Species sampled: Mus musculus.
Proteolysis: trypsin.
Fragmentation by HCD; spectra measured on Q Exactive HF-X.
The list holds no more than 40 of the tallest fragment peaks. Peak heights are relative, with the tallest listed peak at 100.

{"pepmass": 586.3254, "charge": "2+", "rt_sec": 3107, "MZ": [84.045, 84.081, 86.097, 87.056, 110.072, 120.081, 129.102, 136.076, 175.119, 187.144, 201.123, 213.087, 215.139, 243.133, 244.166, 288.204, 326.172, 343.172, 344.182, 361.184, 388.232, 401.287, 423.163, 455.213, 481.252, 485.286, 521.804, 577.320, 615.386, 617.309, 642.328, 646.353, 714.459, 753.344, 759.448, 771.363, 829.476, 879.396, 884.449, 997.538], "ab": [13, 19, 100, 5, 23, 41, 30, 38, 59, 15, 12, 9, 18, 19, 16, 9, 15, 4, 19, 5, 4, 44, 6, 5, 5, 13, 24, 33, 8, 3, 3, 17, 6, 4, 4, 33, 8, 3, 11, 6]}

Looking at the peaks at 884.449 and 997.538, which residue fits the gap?
The interval measures 113.089 and matches leucine or isoleucine (L/I), residue mass 113.084.

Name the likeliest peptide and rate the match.
EGRDVVDLIR [confident]

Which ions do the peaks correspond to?
84.045 E-H2O immonium | 86.097 L/I immonium | 175.119 y1 | 288.204 y2 | 343.172 b3 | 401.287 y3 | 521.804 y9(2+) | 577.320 parent-H2O(2+) | 615.386 y5 | 714.459 y6 | 771.363 b7 | 829.476 y7 | 884.449 b8 | 997.538 b9

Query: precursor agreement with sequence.
m/z (calc) = 586.3251; error = +0.5 ppm.